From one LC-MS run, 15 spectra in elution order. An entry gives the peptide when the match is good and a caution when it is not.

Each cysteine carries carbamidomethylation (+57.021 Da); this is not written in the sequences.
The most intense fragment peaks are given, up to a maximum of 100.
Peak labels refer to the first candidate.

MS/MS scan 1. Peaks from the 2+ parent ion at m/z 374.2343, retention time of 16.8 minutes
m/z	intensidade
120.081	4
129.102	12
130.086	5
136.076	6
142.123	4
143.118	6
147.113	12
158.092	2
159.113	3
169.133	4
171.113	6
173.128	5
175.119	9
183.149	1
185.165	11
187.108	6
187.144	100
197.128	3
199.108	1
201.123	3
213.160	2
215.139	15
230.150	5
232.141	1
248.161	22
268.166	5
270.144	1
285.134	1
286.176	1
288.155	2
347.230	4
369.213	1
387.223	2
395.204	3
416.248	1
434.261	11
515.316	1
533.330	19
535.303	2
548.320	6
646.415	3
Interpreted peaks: y1 +K (147.113); y2 +T (248.161); y3 +V (347.230); y4 +S (434.261); y5 +V (533.330); y6 +L (646.415); b2 +TL (215.139); y1-H2O (129.102); y1-NH3 (130.086); y2-H2O (230.150); y4-H2O (416.248); y5-H2O (515.316); b2-H2O (197.128); a2 (187.144); VS-CO internal (159.113); VT-CO internal (173.128); LV-CO internal (185.165); VS internal (187.108); VT internal (201.123); LV internal (213.160); VSV-H2O internal (268.166); SVT-H2O internal (270.144); VSV internal (286.176); SVT internal (288.155); VSVT internal (387.223)
Candidate sequences: {"TLVSVTK": 0.95}
Modifications: none; Calculated monoisotopic mass: 746.4538 Da; Neutral mass: 746.454 Da

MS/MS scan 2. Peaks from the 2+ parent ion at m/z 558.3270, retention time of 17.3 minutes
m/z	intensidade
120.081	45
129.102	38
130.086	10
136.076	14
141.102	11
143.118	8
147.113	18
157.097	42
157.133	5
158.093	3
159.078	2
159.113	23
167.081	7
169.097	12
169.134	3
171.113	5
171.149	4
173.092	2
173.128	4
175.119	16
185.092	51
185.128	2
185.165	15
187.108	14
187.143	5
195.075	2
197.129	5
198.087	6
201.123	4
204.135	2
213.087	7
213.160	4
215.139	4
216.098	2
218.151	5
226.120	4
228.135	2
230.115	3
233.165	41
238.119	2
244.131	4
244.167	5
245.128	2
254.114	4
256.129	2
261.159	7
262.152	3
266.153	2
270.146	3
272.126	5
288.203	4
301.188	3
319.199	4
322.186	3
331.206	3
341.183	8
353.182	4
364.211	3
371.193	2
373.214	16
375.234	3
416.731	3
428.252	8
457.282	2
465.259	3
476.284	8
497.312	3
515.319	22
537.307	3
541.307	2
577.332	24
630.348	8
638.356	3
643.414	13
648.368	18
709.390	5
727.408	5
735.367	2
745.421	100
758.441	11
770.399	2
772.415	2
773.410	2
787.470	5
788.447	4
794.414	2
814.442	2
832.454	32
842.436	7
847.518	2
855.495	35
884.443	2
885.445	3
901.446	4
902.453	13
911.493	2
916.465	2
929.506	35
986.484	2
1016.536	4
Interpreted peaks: nothing assigned
Candidate sequences: unassigned
Neutral mass: 1114.639 Da
Several fragments fit a peptide of similar m/z: VSPSPATTLSR [z=2] - y1 (175.119); b2 (187.108); y2 (262.152); b4 (371.193); y3 (375.234); y4 (476.284); y5 (577.332); y6 (648.368); y7 (745.421); y8 (832.454); y9 (929.506); y10 (1016.536)

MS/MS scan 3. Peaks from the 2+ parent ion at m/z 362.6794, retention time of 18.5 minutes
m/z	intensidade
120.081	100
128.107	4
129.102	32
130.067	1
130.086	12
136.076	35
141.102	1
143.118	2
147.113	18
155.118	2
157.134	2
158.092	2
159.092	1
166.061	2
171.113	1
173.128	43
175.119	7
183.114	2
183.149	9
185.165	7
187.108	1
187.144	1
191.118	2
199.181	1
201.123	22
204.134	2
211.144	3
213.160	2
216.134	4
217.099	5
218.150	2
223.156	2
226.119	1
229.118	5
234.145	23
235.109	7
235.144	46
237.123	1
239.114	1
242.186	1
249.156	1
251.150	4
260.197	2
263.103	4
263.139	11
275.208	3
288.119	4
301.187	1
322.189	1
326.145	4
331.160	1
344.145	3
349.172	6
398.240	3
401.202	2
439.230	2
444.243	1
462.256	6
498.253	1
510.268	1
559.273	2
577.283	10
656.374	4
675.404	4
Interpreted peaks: nothing assigned
Candidate sequences: none found
Neutral mass: 723.344 Da

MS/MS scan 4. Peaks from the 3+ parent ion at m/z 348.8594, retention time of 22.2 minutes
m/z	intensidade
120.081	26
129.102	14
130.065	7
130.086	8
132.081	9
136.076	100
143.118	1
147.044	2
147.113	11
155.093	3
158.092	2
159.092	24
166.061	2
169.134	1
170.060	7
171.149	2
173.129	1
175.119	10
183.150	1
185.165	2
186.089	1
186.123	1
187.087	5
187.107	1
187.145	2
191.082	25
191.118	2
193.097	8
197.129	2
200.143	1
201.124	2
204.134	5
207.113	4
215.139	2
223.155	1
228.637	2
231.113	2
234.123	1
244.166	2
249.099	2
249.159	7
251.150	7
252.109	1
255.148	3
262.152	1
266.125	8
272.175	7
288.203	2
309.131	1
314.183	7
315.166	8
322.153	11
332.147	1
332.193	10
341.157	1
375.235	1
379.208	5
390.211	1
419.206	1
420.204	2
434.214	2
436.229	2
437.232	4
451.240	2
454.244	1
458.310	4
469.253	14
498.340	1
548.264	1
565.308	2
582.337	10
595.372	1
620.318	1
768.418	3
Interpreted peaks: nothing assigned
Candidate sequences: no confident match
Neutral mass: 1043.556 Da

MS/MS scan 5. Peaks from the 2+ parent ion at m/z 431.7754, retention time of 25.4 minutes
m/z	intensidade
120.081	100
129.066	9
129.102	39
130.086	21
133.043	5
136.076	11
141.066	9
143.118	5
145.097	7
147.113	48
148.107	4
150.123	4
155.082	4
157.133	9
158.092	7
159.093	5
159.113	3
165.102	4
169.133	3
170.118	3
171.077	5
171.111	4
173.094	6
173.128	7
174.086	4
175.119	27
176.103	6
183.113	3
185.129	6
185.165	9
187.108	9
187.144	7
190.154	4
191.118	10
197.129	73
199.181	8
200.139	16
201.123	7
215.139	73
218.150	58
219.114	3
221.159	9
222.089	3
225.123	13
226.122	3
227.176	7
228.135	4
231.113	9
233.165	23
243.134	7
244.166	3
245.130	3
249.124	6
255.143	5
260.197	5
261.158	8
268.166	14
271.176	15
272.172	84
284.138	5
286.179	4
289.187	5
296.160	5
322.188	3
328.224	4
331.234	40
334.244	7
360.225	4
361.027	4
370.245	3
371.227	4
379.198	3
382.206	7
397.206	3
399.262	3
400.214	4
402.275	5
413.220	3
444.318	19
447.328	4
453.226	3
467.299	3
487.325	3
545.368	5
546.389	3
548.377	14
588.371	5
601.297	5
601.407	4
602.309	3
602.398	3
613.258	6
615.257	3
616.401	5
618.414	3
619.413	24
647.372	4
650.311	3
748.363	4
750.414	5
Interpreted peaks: nothing assigned
Candidate sequences: not identified
Neutral mass: 861.536 Da

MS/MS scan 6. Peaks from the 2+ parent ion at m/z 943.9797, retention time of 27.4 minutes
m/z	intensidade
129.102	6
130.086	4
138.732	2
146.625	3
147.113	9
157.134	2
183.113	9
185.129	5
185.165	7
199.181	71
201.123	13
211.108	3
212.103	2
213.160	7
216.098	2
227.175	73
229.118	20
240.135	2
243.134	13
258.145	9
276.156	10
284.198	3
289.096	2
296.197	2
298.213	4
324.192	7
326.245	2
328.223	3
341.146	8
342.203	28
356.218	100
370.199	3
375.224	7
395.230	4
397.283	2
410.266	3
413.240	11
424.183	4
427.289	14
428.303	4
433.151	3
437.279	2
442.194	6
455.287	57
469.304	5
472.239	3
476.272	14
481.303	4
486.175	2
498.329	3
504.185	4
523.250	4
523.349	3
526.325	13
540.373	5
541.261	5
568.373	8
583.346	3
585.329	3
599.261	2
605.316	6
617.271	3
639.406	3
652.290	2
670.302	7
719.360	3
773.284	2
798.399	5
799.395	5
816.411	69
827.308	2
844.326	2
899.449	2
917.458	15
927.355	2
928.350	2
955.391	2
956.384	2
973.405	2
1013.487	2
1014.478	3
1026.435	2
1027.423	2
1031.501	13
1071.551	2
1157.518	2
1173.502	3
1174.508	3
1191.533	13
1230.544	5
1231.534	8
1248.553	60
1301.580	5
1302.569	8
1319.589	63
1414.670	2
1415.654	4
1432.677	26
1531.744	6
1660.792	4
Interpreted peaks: nothing assigned
Candidate sequences: none found
Neutral mass: 1885.945 Da

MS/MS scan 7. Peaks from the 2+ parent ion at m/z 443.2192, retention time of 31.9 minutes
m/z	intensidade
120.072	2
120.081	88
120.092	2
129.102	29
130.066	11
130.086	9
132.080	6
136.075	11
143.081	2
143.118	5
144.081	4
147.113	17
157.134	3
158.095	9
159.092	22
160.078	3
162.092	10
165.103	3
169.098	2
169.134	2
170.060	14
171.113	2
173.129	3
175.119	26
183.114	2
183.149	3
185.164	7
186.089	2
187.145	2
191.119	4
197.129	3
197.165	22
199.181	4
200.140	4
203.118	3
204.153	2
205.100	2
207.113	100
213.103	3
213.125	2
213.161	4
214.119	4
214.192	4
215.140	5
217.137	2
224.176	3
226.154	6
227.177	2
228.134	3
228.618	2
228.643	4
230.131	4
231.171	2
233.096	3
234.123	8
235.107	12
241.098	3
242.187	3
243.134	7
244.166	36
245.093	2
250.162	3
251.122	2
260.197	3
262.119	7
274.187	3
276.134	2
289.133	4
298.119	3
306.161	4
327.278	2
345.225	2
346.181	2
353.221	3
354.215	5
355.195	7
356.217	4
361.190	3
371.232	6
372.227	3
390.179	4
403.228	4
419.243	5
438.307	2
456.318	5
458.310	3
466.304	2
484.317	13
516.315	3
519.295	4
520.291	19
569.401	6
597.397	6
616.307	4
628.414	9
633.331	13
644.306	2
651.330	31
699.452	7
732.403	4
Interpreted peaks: y1 +R (175.119); y2 +M (306.161); y3 +L (419.243); y4 +T (520.291); y5 +M (651.330); b2 +SF (235.107); y1-NH3 (158.095); y2-NH3 (289.133); a2 (207.113); MTL internal (346.181); immonium F (120.081)
Candidate sequences: {"SFMTLMR": 0.80}
Neutral mass: 884.424 Da
Likely also present: KIEILVNFQPK [z=3] - y1 (147.113); b2 (242.187); y2 (244.166); b3 (371.232); y3 (372.227); b4 (484.317); y4 (519.295); b5 (597.397); y5 (633.331); y6 (732.403)

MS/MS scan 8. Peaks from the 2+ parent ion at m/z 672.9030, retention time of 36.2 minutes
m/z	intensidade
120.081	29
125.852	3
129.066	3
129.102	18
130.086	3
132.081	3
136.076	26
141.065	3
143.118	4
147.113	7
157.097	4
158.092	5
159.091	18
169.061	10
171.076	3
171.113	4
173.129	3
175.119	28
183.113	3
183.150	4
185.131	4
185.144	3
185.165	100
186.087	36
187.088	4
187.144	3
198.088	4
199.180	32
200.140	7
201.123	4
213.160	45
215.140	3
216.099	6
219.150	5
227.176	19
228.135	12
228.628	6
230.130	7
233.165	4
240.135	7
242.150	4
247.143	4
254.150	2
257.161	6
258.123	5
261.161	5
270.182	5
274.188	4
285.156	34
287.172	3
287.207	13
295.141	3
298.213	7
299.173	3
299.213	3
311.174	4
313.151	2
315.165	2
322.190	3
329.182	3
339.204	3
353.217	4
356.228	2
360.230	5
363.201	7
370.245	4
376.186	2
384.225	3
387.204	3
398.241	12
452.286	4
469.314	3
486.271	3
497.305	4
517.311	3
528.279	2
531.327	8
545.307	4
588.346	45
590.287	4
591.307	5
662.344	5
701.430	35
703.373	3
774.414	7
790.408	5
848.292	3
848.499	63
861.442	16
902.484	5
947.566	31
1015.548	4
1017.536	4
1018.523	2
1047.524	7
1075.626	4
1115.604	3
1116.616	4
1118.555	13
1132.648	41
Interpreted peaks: y1 +R (175.119); y2 +V (274.188); y5 +GSI (531.327); y6 +G (588.346); y7 +L (701.430); y8 +F (848.499); y9 +V (947.566); y10 +Q (1075.626); y11 +G (1132.648); b2 +LV (213.160); b3 +G (270.182); b4 +Q (398.241); b5 +V (497.305); y1-NH3 (158.092); y2-NH3 (257.161); y3-NH3 (370.245); a2 (185.165); a5 (469.314); VG-CO internal (129.102); LG-CO internal (143.118); VG internal (157.097); LG internal (171.113); SI-CO internal (173.129); SI-H2O internal (183.113); GQ internal (186.087); QV-CO internal (200.140); SI internal (201.123); VF-CO internal (219.150); QV internal (228.135); FL-CO internal (233.165); VF internal (247.143); FL internal (261.161); VGQ internal (285.156); LGGS internal (315.165); VFL internal (360.230); VGQV internal (384.225); immonium F (120.081)
Candidate sequences: {"LVGQVFLGGSIVR": 0.99}
Modifications: none; Calculated monoisotopic mass: 1343.7925 Da; Neutral mass: 1343.791 Da

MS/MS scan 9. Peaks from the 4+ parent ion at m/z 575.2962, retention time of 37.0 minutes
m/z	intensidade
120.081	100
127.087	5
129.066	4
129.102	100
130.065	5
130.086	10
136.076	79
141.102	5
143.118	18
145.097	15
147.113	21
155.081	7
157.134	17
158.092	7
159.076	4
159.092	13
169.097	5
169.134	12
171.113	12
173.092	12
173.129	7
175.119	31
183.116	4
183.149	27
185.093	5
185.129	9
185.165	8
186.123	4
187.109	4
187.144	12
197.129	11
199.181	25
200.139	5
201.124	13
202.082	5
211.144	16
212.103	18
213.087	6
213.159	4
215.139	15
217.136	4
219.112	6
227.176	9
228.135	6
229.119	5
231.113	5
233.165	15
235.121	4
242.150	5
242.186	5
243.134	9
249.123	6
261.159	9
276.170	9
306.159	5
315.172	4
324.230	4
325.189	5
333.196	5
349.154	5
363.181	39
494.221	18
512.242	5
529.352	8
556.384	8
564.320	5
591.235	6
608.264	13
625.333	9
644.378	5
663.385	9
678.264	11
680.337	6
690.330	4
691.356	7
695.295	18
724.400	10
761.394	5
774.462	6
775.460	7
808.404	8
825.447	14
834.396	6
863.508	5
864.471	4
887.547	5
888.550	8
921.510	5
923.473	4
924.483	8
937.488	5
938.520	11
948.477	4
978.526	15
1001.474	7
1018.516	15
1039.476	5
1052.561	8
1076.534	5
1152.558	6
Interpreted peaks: y1 +R (175.119); y2 +M (306.159); y3 +G (363.181); y4 +M (494.221); y5 +N (608.264); y6 +S (695.295); y9 +PIL (1018.516); b2 +FK (276.170); b6 (761.394); b8 +YD (1039.476); b9 +L (1152.558); y1-NH3 (158.092); y5-NH3 (591.235); y6-NH3 (678.264); b3-H2O²⁺ (186.123); b5-H2O²⁺ (315.172); PIL internal (324.230); immonium F (120.081); immonium Y (136.076)
Candidate sequences: {"FKLEENYDLKPILSNMGMR": 0.99}
Modifications: none; Calculated monoisotopic mass: 2297.1548 Da; Neutral mass: 2297.156 Da

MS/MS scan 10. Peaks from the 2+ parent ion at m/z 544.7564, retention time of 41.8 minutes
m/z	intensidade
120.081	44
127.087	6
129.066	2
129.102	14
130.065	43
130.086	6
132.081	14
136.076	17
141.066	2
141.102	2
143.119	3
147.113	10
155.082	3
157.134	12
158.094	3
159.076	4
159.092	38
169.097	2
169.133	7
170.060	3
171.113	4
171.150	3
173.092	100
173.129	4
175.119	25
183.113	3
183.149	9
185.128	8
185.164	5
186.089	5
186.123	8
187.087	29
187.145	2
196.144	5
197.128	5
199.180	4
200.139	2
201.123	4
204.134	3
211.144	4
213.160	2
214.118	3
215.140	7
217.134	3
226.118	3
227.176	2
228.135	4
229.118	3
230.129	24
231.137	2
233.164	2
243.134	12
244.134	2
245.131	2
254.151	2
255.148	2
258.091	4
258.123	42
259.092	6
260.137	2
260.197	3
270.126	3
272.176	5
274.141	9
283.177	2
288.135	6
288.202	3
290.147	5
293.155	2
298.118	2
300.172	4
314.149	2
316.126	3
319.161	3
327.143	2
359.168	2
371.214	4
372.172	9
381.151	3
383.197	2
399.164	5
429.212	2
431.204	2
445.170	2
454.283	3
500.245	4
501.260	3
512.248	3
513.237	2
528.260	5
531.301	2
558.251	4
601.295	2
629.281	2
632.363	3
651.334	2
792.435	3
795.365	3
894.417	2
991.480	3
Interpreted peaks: y2 +GP (173.092); y3 +T (274.141); b2 +AW (258.123); b3 +L (371.214); b4 +E (500.245); b5 +E (629.281); y2-H2O (155.082); a2 (230.129); a5 (601.295); WLE internal (429.212); EEW internal (445.170); WLEE internal (558.251); immonium W (159.092)
Candidate sequences: {"AWLEEWTGP": 0.60}
Neutral mass: 1087.498 Da

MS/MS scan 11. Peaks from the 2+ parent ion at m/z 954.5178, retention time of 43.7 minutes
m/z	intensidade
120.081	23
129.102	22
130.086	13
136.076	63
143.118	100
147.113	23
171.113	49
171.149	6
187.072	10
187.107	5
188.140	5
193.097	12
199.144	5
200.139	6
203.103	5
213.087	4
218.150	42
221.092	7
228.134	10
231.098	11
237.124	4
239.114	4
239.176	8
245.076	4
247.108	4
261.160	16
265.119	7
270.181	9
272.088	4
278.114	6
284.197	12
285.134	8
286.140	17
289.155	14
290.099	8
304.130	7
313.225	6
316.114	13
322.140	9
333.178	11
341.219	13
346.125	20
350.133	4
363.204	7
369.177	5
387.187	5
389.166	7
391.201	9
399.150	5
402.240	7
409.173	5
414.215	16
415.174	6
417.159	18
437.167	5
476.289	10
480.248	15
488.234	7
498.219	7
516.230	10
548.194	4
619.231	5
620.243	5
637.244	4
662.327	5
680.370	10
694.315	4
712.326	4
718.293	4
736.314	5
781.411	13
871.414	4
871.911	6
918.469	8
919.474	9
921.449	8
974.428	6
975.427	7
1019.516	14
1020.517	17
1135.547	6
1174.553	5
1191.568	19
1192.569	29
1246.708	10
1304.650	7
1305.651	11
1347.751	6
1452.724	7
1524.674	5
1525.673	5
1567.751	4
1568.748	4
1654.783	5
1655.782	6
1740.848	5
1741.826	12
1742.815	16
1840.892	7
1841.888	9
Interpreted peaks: nothing assigned
Candidate sequences: no reliable match
Neutral mass: 1907.021 Da
Several fragments fit a peptide of similar m/z: GILGYTEDAVVSSDFLGDTHTSIFDAK [z=3] - y1 (147.113); b2 (171.113); y2 (218.150); b3 (284.197); y3 (333.178); b4 (341.219); y4 (480.248); y7 (781.411); y8 (918.469); y9 (1019.516); y11 (1191.568); y12 (1304.650)

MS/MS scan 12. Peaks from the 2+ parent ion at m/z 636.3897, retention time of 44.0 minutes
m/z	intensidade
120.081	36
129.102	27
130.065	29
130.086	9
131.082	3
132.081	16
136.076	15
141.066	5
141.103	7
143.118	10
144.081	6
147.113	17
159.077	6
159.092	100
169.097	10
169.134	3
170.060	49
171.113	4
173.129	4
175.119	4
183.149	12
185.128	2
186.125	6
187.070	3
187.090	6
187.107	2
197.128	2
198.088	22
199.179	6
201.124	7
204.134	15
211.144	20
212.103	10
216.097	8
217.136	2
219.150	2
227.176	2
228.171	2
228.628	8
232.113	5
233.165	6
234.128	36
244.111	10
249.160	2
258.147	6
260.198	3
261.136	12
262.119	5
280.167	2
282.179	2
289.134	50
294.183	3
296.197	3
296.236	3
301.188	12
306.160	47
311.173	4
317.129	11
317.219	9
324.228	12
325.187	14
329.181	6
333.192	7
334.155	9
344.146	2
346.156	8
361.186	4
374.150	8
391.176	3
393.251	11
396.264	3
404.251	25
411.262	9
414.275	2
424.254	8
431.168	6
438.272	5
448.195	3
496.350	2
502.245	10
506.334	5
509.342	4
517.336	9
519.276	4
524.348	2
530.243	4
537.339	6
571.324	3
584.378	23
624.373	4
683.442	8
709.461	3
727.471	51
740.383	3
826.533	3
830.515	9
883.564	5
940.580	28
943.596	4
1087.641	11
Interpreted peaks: y1 +K (147.113); y2 +L (260.198); y5 +PNI (584.378); y6 +V (683.442); y7 +F (830.515); y8 +L (943.596); b2 +AS (159.077); b3 +G (216.097); b4 +L (329.181); y1-H2O (129.102); y1-NH3 (130.086); b2-H2O (141.066); b3-H2O (198.088); b4-H2O (311.173); b5-H2O (424.254); b6-H2O (571.324); a2 (131.082); a4 (301.188); immonium F (120.081)
Candidate sequences: {"ASGLLFVPNILK": 0.95}
Modifications: none; Calculated monoisotopic mass: 1270.7649 Da; Neutral mass: 1270.765 Da
Likely also present: WFGGVPLISLGK [z=2] - y2 (204.134); y3 (317.219); b2 (334.155); b3 (391.176); y4 (404.251); b4 (448.195); y5 (517.336); y7 (727.471); y8 (826.533); y9 (883.564); y10 (940.580)

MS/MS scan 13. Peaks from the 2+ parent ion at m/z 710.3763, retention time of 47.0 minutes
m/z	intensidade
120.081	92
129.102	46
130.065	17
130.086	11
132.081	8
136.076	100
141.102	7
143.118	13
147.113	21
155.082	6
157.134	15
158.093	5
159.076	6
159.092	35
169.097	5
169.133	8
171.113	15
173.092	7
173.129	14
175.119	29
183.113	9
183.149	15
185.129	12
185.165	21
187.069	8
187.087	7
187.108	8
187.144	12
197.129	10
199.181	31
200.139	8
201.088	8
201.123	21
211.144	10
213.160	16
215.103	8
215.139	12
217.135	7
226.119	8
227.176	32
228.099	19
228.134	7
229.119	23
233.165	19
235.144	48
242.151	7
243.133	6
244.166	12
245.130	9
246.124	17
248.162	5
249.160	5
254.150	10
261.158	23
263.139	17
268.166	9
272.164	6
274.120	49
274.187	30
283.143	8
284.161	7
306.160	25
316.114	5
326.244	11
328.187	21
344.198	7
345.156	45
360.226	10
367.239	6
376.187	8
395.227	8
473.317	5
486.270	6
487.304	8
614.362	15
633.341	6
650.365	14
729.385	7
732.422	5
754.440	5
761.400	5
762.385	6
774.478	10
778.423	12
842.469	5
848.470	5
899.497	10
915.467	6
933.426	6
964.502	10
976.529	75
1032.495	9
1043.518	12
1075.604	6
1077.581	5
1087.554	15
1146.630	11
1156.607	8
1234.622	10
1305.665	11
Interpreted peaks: y1 +R (175.119); y2 +M (306.160); y5 +LVD (633.341); y8 +PFV (976.529); y9 +V (1075.604); y10 +A (1146.630); b2 +SW (274.120); b3 +A (345.156); y1-NH3 (158.093); a2 (246.124); AVP internal (268.166); LVD internal (328.187); VPF internal (344.198); FVL internal (360.226); immonium F (120.081); immonium W (159.092)
Candidate sequences: {"SWAVPFVLVDMR": 0.85}
Modifications: none; Calculated monoisotopic mass: 1418.7380 Da; Neutral mass: 1418.738 Da

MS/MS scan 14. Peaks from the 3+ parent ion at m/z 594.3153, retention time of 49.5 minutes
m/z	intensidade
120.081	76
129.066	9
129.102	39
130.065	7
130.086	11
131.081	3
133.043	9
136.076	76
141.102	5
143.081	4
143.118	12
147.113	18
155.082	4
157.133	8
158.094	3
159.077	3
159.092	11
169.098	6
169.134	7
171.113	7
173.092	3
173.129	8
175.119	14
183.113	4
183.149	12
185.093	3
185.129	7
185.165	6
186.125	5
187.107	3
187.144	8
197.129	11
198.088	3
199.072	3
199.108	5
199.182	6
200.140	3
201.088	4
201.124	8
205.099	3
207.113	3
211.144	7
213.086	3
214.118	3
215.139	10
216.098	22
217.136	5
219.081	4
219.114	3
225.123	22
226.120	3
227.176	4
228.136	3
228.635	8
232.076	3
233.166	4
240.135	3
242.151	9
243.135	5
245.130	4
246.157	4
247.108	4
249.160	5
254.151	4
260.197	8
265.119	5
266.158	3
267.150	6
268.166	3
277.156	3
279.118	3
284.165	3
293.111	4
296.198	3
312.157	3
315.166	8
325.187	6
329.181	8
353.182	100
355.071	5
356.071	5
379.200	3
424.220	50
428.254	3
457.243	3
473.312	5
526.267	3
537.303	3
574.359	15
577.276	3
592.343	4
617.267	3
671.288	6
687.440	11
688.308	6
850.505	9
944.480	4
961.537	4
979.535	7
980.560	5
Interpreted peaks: nothing assigned
Candidate sequences: unknown
Neutral mass: 1779.924 Da

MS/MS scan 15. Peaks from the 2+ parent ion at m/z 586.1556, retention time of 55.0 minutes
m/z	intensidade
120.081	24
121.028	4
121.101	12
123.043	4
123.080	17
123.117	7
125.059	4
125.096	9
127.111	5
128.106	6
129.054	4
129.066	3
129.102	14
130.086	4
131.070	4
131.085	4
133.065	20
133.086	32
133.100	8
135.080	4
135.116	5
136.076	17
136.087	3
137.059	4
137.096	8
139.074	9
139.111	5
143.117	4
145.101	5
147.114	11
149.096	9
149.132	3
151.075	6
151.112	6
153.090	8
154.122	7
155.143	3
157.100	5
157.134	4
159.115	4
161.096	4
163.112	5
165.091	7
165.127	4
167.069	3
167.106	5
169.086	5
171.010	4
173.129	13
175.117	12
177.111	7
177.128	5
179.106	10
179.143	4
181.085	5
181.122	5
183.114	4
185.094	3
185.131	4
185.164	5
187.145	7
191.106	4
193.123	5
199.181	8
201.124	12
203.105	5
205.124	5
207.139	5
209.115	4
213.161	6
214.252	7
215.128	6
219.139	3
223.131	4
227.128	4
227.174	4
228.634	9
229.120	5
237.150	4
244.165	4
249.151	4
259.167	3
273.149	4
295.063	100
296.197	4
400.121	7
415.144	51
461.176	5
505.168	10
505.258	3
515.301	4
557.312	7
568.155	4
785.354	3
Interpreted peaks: nothing assigned
Candidate sequences: unassigned
Neutral mass: 1170.297 Da

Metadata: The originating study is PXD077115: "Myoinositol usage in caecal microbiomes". Origin (species): Gallus gallus. Sample details: material: enrichment culture cell pellet from caecal digesta; treatment: 13C-labelled myo-inositol, 1 mM; dose: 1 mM; time: 8 hour incubation; medium: anaerobic minimal medium, 39 °C. Proteolysis: trypsin. The instrument was Q Exactive HF, and the fragmentation method was HCD.